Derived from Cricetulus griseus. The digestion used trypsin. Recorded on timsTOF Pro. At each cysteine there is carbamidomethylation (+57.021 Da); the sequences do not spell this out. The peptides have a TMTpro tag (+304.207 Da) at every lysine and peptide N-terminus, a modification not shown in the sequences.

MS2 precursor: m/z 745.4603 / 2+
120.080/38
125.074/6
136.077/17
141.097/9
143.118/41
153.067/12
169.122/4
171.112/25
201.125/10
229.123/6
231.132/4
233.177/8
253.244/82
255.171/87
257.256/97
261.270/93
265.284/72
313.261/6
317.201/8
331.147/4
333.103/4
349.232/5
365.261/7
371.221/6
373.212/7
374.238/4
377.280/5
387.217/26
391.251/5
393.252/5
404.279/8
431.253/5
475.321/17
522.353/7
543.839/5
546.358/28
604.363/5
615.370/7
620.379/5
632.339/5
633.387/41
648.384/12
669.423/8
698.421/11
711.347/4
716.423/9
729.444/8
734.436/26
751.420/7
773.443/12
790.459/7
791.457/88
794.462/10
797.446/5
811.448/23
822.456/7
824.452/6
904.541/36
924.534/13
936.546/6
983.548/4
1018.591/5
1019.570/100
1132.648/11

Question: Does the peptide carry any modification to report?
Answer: The answer is no.

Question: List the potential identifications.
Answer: VAASTGIDLLLL 99%

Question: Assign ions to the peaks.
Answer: 404.279 b(1), 475.321 b(2), 546.358 b(3), 615.370 b(4)-H2O, 633.387 b(4), 716.423 b(5)-H2O, 734.436 b(5), 773.443 b(6)-H2O, 791.457 b(6), 904.541 b(7), 1019.570 b(8), 1132.648 b(9)